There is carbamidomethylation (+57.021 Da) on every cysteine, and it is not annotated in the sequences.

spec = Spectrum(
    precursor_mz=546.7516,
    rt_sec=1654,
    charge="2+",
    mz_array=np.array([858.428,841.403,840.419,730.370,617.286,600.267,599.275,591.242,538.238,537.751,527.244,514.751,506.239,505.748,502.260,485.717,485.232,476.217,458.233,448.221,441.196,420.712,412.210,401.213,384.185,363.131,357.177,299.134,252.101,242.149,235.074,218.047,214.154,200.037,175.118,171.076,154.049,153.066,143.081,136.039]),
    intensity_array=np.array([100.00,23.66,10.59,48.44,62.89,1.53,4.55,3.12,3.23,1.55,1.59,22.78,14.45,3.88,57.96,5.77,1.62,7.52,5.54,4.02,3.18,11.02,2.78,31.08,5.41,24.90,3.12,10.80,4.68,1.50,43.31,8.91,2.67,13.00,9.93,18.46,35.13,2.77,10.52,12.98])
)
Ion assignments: 175.118 [y1 +R] | 401.213 [y3 +PE] | 502.260 [y4 +T] | 617.286 [y5 +D] | 730.370 [y6 +L] | 858.428 [y7 +Q] | 235.074 [b2 +SM(+15.99)] | 363.131 [b3 +Q] | 476.217 [b4 +L] | 591.242 [b5 +D] | 384.185 [y3-NH3] | 485.232 [y4-NH3] | 599.275 [y5-H2O] | 357.177 [y6-NH3 2+] | 840.419 [y7-H2O] | 841.403 [y7-NH3] | 420.712 [y7-H2O 2+] | 171.076 [b2-CH4SO] | 299.134 [b3-CH4SO] | 527.244 [b5-CH4SO] | 448.221 [a4] | 514.751 [precursor-CH4SO 2+] | 537.751 [precursor-H2O 2+] | 538.238 [precursor-NH3 2+] | 214.154 [QL-CO internal] | 242.149 [QL internal]
Match: SM(+15.99)QLDTPER
Estimated confidence: 99%
Lower-ranked matches: nothing close
Modifications: oxidation on M2
Molecular formula: C43H73N13O18S
Theoretical neutral mass: 1091.4917 Da
Precursor error: -2.8 ppm
Explained intensity: 80%
Neutral mass: 1091.489 Da

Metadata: The sample originates from Homo sapiens. Spectra were acquired by HCD fragmentation.